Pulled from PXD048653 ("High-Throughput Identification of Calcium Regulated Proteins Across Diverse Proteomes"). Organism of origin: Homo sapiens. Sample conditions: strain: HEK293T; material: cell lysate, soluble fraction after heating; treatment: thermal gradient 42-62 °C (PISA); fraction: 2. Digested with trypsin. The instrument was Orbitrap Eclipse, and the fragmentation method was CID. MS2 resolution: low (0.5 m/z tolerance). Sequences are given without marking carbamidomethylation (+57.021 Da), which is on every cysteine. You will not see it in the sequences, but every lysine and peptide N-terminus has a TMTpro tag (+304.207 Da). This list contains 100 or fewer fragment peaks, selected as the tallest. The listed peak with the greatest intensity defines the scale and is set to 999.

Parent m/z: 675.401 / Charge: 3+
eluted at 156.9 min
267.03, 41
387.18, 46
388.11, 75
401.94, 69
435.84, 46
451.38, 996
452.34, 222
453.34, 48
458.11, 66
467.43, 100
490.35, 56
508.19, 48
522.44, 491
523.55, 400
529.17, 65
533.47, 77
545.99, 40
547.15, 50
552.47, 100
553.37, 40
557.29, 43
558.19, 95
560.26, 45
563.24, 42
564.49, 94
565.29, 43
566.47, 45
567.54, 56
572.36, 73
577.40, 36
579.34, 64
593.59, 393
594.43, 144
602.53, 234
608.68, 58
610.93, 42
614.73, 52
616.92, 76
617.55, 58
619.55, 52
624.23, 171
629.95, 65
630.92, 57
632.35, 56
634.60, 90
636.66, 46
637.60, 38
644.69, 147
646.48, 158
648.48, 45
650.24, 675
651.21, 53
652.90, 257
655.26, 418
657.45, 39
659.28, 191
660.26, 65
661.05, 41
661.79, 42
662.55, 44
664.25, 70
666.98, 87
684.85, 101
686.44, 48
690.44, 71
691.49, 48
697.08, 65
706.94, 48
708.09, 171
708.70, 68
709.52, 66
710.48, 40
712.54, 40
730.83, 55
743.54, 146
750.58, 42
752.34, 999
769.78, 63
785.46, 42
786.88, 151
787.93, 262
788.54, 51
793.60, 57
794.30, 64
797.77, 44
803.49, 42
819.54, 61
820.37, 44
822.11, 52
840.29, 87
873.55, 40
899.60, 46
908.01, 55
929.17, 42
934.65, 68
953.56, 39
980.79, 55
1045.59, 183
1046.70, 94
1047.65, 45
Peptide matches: {"QSLGELIGTLN[+0.9840]AAK": 0.90}
Modified residues: deamidation on N11
Share of listed intensity explained: 41%
From protein: Triosephosphate isomerase (TPI1, P60174)
Species: Homo sapiens
Observed mass: 2023.181 Da
Residues the ladder does not order: Q1-E5, G8-T9, L10-N11
Fragment annotation:
mz,ion
451.38,y(1)+
522.44,y(2)+
593.59,y(3)+
819.54,b(5)+
1045.59,b(7)+
602.53,b(9)++
752.34,b(12)++
650.24,b(10)-H2O++
659.28,b(10)++ or y(10)-H2O++
452.34,y(1)+ M+1
594.43,y(3)+ M+1
1046.70,b(7)+ M+1